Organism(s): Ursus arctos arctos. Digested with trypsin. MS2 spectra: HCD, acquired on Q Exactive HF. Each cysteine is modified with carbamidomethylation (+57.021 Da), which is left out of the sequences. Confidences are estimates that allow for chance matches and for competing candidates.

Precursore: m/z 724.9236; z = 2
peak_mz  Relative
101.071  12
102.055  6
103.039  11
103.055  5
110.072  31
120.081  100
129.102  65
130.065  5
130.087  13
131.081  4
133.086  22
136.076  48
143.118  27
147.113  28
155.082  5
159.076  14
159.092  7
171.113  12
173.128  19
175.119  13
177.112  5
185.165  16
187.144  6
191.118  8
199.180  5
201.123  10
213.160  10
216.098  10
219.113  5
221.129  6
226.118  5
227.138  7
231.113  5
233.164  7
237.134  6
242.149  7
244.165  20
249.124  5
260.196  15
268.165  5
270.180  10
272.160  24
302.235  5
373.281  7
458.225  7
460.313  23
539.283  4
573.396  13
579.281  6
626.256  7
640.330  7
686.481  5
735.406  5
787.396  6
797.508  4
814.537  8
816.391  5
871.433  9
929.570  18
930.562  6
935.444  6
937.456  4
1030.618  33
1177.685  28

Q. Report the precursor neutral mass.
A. Take the m/z, subtract 1.00728, multiply what remains by 2, and you get 1447.833 Da.

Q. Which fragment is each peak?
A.
120.081 Imm-F
129.102 y1-H2O
1030.618 y9
147.113 y1
1177.685 y10
143.118 internal GI-CO
272.160 b3
460.313 y4
244.165 a3
173.128 internal LS-CO
929.570 y8
260.196 y2
159.076 b2
573.396 y5
130.087 y1-NH3
101.071 Imm-Q
171.113 internal GI
201.123 internal LS
814.537 y7
458.225 internal TDQL
242.149 internal QL
373.281 y3
221.129 internal FT-CO
249.124 internal FT
686.481 y6
231.113 internal FT-H2O
131.081 a2
797.508 y7-NH3

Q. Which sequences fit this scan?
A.
* TGIFTDQLLSILK (confident, 99%)

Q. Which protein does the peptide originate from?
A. Apolipoprotein C-II (APOC2, A0A452QJS6, Ursus americanus), residues 85 to 97; it is shared, with other genes numbering 2.